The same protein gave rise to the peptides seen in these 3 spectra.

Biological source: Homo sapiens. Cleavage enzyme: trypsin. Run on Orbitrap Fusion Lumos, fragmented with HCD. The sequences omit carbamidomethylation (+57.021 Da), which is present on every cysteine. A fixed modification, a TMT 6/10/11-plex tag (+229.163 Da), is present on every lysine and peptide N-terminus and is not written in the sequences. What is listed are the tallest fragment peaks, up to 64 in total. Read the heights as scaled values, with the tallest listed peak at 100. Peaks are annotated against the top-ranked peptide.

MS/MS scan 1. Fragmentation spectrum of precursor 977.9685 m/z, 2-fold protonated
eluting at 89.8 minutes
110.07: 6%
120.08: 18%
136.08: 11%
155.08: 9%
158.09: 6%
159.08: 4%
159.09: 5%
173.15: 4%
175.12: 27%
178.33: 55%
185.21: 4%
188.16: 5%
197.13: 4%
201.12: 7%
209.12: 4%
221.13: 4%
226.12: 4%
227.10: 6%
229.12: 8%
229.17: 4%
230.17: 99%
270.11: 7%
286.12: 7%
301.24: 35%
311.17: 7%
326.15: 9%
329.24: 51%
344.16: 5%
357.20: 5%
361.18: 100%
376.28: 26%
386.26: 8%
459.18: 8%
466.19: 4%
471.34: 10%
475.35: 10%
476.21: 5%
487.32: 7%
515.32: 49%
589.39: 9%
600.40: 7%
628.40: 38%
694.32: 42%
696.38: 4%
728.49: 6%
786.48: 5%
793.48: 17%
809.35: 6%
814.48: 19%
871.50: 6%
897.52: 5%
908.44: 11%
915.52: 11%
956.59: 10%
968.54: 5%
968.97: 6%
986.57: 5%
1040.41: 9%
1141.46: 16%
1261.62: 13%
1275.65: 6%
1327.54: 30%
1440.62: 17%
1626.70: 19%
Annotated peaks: {"175.12": "y1", "361.18": "y3", "476.21": "y4", "694.32": "y6", "809.35": "y7", "1040.41": "y9", "1141.46": "y10", "1327.54": "y11", "1440.62": "y12", "1626.70": "y13", "329.24": "b1", "515.32": "b2", "628.40": "b3", "814.48": "b4", "915.52": "b5", "986.57": "b6", "1261.62": "b8", "158.09": "y1-NH3", "459.18": "y4-NH3", "897.52": "b5-H2O", "301.24": "a1", "487.32": "a2", "600.40": "a3", "786.48": "a4", "968.97": "parent-H2O 2+", "120.08": "imm F", "159.09": "imm W", "230.17": "whole tag"}
Candidate: VWLWTACDFADGER [near certain]

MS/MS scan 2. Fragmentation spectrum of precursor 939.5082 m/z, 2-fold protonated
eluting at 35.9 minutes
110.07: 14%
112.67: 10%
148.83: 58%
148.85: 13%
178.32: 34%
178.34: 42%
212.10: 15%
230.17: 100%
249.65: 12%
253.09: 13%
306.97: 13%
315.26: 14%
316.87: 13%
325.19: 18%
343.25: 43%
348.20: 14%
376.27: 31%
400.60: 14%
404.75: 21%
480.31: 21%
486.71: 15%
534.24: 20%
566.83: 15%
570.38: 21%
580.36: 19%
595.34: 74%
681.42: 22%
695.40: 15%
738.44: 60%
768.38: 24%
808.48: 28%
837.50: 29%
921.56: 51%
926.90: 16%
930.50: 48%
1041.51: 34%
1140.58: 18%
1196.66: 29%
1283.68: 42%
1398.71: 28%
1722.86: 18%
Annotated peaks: {"376.27": "y1", "580.36": "y3", "681.42": "y4", "738.44": "y5", "837.50": "y6", "1196.66": "y10", "1283.68": "y11", "1398.71": "y12", "768.38": "y13 2+", "343.25": "b1", "480.31": "b2", "595.34": "b3", "1041.51": "b8", "1140.58": "b9", "315.26": "a1", "930.50": "parent-H2O 2+", "253.09": "internal-HD", "110.07": "imm H", "230.17": "whole tag"}
Candidate: LHDSSGSQVGTGFK [near certain]

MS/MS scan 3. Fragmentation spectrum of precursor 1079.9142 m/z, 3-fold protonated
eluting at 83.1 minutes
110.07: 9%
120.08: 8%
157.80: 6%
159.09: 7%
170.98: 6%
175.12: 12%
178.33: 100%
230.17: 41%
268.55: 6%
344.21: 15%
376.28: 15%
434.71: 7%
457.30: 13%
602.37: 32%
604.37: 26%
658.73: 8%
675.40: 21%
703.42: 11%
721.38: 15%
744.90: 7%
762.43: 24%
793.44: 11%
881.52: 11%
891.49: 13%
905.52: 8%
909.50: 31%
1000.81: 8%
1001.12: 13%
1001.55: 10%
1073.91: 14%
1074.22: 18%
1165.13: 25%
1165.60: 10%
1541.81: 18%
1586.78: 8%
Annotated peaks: {"376.28": "y1", "602.37": "y3", "703.42": "y4", "793.44": "y9 2+", "1001.55": "y13 2+", "1165.13": "y16 2+", "344.21": "b1", "457.30": "b2", "604.37": "b3", "675.40": "b4", "762.43": "b5", "909.50": "b6", "891.49": "b6-H2O", "1073.91": "parent-H2O 3+", "1074.22": "parent-NH3 3+", "120.08": "imm F", "230.17": "whole tag"}
Candidate: NLFASFPTEESSINYTFKTPEK [near certain]

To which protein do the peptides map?
E3 SUMO-protein ligase RanBP2 (RANBP2, P49792).